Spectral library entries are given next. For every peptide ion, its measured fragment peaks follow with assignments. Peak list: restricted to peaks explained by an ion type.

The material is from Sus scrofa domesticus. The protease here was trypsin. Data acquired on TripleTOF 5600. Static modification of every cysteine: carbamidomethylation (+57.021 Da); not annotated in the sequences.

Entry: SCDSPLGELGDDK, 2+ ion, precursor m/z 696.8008
943.466 : 999 (y9), 1145.534 : 467 (y11),
733.340 : 303 (y7), 1030.504 : 252 (y10),
363.099 : 174 (b3), 248.069 : 167 (b2),
547.269 : 147 (y5), 434.189 : 124 (y4),
450.128 : 116 (b4), 846.425 : 105 (y8),
262.140 : 67 (y2), 1127.528 : 61 (y11-H2O),
220.074 : 61 (a2), 687.796 : 53 (parent-H2O^2),
660.267 : 45 (b6), 432.118 : 43 (b4-H2O),
676.315 : 43 (y6), 377.166 : 35 (y3),
925.471 : 30 (y9-H2O), 846.328 : 28 (b8),
276.066 : 28 (int CD), 959.417 : 24 (b9),
529.178 : 22 (b5-H2O), 941.403 : 20 (b9-H2O),
1012.491 : 18 (y10-H2O), 203.066 : 18 (int DS),
547.187 : 18 (b5), 129.102 : 16 (y1-H2O),
653.283 : 14 (y12^2), 1131.457 : 14 (b11),
422.137 : 14 (a4), 147.111 : 14 (y1),
658.300 : 12 (y6-H2O), 472.247 : 12 (y9^2),
642.253 : 12 (b6-H2O), 230.057 : 10 (b2-H2O)
Confidence: firm, 99%